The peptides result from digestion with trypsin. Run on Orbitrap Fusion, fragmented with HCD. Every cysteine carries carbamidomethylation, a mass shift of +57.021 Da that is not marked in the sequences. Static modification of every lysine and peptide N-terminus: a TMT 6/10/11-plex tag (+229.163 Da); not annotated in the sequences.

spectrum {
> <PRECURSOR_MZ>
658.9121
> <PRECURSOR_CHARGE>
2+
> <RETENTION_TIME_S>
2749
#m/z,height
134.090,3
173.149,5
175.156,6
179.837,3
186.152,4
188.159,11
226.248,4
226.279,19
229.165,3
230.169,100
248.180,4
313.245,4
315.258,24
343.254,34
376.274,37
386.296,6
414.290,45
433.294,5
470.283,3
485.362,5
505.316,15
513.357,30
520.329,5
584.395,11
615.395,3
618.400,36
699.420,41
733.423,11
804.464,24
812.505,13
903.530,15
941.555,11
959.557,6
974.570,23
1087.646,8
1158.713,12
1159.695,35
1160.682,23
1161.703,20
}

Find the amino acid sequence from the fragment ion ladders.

Precursor record: m/z 658.9121 | charge 2+ | neutral mass 1315.810 Da.

With water plus a proton (19.018) as the starting point, the y ladder from the C-terminus reads:
y1 376.274: +357.256 = K(+229.16)
y2 505.316: +129.042 = E
y3 618.400: +113.084 = L/I
y4 733.423: +115.023 = D
y5 804.464: +71.041 = A
y6 903.530: +99.066 = V
y7 974.570: +71.040 = A
Delta mass, final y ion to intact peptide (MH+): 342.25 = L/I with the terminal +229.16

b series from the N-terminal end, starting value H+ (1.007):
b1 343.254: +342.247 = L/I with the terminal +229.16
b2 414.290: +71.036 = A
b3 513.357: +99.067 = V
b4 584.395: +71.038 = A
b5 699.420: +115.025 = D
b6 812.505: +113.085 = L/I
b7 941.555: +129.050 = E
MH+ less water exceeds the last b ion by 357.25, corresponding to K(+229.16)

We match the spectrum to LAVADLEK, calculated mass 1315.812 Da. The steps do not tell L from I, so the letters chosen there are not shown by the ladders.

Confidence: very high, 99%
Fragment ions:
230.169,tag ion
315.258,a1
343.254,b1
376.274,y1
386.296,a2
414.290,b2
485.362,a3
505.316,y2
513.357,b3
584.395,b4
618.400,y3
699.420,b5
733.423,y4
804.464,y5
812.505,b6
903.530,y6
941.555,b7
974.570,y7